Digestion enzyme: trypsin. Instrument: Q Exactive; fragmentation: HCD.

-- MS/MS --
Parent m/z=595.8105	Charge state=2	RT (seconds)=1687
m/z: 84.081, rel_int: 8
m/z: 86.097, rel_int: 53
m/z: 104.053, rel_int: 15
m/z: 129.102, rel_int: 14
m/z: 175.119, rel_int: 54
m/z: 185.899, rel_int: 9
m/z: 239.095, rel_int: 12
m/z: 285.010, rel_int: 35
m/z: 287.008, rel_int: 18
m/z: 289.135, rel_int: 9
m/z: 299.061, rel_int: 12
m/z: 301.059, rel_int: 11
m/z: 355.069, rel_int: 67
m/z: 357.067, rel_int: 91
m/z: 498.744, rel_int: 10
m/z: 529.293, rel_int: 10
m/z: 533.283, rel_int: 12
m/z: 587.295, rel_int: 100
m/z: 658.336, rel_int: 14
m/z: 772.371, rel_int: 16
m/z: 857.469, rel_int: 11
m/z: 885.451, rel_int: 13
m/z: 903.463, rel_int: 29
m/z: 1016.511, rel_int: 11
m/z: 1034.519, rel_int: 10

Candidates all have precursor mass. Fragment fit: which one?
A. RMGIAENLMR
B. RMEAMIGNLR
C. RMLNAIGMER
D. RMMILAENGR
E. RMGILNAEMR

Candidate A, RMGIAENLMR. b and y ions matched to peaks: 9 for A, 4 for B, 4 for C, 4 for D and 5 for E.

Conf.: 0.99
Fragment annotation:
  86.097 imm L/I
  104.053 imm M
  175.119 y1
  289.135 y2-NH3
  529.293 b5
  533.283 y4
  587.295 precursor-NH3++
  658.336 b6
  772.371 b7
  857.469 a8
  885.451 b8
  903.463 y8
  1016.511 b9
  1034.519 y9